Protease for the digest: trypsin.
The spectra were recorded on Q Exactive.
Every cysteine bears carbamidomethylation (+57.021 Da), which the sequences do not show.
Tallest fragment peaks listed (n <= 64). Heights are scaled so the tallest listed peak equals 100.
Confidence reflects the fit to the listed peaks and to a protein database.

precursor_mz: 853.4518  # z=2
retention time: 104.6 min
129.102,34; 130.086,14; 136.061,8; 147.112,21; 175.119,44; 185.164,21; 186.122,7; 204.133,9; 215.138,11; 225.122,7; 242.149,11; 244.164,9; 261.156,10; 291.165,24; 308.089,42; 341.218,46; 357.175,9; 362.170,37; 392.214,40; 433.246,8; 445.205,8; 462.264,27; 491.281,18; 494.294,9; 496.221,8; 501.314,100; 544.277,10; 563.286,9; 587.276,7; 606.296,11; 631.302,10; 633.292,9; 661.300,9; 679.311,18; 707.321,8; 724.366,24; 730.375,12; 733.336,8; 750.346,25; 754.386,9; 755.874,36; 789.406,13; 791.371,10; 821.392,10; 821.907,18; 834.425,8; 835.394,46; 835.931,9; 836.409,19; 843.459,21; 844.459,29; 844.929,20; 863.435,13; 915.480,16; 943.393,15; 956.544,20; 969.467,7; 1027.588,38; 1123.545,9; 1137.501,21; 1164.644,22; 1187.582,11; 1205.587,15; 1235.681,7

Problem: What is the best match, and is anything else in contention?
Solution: EINNAHAILNDPTKR
Estimated probability: 0.99

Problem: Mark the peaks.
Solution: {"175.119": "y_1", "215.138": "a_2", "225.122": "b_2-H2O", "341.218": "internal-ILN", "357.175": "b_3", "501.314": "y_4", "661.300": "b_6-H2O", "679.311": "b_6", "730.375": "y_6", "750.346": "b_7", "843.459": "y_7", "844.929": "p-NH3 2+", "863.435": "b_8", "956.544": "y_8", "1027.588": "y_9", "1164.644": "y_10", "1187.582": "b_11-H2O", "1205.587": "b_11", "1235.681": "y_11"}

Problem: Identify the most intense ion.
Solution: m/z 501.314, ion y_4, the last 4 residues (PTKR), charge 1+.

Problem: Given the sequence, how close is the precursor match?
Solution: Compared with the calculated m/z (853.4526), the error amounts to -1.0 ppm.

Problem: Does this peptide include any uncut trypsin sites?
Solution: The sequence shows 1: after K14.

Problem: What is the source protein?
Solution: DnaJ homolog subfamily C member 5 (dnajc5aa, Q6DGJ0), residues 60 to 74.